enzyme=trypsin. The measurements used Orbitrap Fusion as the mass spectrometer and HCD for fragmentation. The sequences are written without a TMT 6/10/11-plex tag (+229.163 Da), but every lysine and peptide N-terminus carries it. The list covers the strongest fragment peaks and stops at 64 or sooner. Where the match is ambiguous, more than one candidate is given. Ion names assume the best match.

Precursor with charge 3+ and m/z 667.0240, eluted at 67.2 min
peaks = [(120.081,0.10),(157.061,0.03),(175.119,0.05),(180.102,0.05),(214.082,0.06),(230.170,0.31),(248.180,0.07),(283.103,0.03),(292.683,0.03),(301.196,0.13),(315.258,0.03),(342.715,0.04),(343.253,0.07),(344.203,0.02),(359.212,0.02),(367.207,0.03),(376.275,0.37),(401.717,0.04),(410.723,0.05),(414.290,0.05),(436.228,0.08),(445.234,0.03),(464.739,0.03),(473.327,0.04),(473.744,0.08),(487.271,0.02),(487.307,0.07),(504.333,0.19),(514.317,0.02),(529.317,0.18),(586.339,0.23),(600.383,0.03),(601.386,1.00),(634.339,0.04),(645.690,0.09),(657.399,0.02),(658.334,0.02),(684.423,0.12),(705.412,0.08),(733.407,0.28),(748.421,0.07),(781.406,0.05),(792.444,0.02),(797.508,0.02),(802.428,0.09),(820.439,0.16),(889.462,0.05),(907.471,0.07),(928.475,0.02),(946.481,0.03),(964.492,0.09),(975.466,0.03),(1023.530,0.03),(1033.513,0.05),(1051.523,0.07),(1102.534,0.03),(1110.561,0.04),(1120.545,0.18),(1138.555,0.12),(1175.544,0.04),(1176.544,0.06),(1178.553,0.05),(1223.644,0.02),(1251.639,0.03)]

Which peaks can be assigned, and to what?
376.275 [y1], 504.333 [y2], 601.386 [y3], 301.196 [y3^2+], 748.421 [y4], 343.253 [b1], 414.290 [b2], 529.317 [b3], 586.339 [b4], 733.407 [b5], 820.439 [b6], 907.471 [b7], 964.492 [b8], 1051.523 [b9], 1138.555 [b10], 1251.639 [b11], 487.307 [y2-17], 292.683 [y3-17^2+], 684.423 [y4-64], 797.508 [y5-64], 802.428 [b6-18], 889.462 [b7-18], 946.481 [b8-18], 1033.513 [b9-18], 1120.545 [b10-18], 315.258 [a1], 705.412 [a5], 792.444 [a6], 1023.530 [a9], 1110.561 [a10], 1223.644 [a11], 645.690 [p-64^3+], 120.081 [imm(F)], 230.170 [cleaved tag]

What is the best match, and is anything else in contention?
LADGFSSGSSLM[+15.9949]PQK
Chance of being right: 0.99
Probably co-isolated: EQFFFGSSR, charge 2, m/z 667.34; its peaks: 175.119 [y1], 487.271 [b2], 634.339 [b3], 781.406 [b4], 928.475 [b5], 975.466 [y8]